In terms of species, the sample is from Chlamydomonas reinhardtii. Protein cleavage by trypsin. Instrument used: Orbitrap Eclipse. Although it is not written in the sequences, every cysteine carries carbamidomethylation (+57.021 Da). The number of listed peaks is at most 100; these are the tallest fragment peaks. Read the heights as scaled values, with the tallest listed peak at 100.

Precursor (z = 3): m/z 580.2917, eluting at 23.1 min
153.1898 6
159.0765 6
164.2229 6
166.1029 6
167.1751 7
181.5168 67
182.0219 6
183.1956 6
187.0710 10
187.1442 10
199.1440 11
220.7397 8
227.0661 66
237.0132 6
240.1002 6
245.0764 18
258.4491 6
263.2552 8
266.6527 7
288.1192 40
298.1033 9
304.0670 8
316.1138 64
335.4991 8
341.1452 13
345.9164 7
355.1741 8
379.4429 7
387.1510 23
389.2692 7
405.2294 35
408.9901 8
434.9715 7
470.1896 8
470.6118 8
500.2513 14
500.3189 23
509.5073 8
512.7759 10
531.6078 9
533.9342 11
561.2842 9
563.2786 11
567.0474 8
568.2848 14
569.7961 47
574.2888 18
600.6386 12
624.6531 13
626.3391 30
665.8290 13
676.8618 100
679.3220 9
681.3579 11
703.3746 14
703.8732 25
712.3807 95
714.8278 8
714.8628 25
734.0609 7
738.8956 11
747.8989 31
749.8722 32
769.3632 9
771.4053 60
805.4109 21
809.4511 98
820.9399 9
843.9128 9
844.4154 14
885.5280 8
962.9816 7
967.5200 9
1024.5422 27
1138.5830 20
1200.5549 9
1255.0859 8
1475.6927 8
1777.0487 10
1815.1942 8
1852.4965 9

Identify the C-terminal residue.
Lysine [K].

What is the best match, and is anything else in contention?
1. (ac)-SDAATINGGTPPDAGPKK, high, 99%

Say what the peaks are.
| m/z | ion |
|---|---|
| 500.3189 | y5 |
| 809.4511 | y8 |
| 405.2294 | y8 2+ |
| 967.5200 | y10 |
| 1024.5422 | y11 |
| 512.7759 | y11 2+ |
| 1138.5830 | y12 |
| 569.7961 | y12 2+ |
| 626.3391 | y13 2+ |
| 676.8618 | y14 2+ |
| 712.3807 | y15 2+ |
| 747.8989 | y16 2+ |
| 805.4109 | y17 2+ |
| 245.0764 | b2 |
| 316.1138 | b3 |
| 387.1510 | b4 |
| 561.2842 | y12-NH3 2+ |
| 703.3746 | y15-H2O 2+ |
| 703.8732 | y15-NH3 2+ |
| 738.8956 | y16-H2O 2+ |
| 227.0661 | b2-H2O |
| 298.1033 | b3-H2O |
| 470.1896 | b5-H2O |
| 288.1192 | a3 |
| 574.2888 | precursor-H2O 3+ |
| 159.0765 | internal-GT |
| 187.0710 | internal-DA |
| 341.1452 | internal-PDAG |